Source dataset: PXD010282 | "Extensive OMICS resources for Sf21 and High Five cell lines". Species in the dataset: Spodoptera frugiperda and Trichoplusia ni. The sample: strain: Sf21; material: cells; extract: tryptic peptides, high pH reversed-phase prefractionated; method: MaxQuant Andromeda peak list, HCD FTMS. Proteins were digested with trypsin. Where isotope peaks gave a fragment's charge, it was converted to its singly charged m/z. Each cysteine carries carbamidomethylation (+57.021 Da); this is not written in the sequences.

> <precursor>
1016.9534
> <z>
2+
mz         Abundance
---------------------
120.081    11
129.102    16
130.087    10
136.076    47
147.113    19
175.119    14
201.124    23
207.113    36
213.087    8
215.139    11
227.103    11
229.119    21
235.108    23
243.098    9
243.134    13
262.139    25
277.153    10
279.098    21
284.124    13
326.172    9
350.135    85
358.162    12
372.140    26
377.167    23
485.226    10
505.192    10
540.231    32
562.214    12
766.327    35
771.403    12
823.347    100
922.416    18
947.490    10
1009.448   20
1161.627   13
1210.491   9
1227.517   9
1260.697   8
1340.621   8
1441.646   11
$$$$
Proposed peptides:
1. AYDLETLW[+31.9898]SVGPEYDDK, probability 90%
Mods: dioxidation on W8 | Matched intensity: 80% | Bonds covered: 12 of 16 | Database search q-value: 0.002 | Neutral mass: 2031.892 Da | Order taken from the database: A1-Y2, L4-E5, T6-L7, P12-E13
Peak assignments:
129.102,y1-H2O
130.087,y1-NH3
136.076,immonium Y
147.113,y1
201.124,int. DL-CO
207.113,a2
215.139,int. TL
227.103,int. PE
229.119,int. DL
235.108,b2
243.134,int. LE
262.139,y2
279.098,int. YD
284.124,int. GPE
350.135,b3
358.162,int. DLE
377.167,y3
505.192,int. PEYD
540.231,y4
766.327,y6
823.347,y7
922.416,y8
1009.448,y9
1210.491,y10-NH3
1227.517,y10
1441.646,y12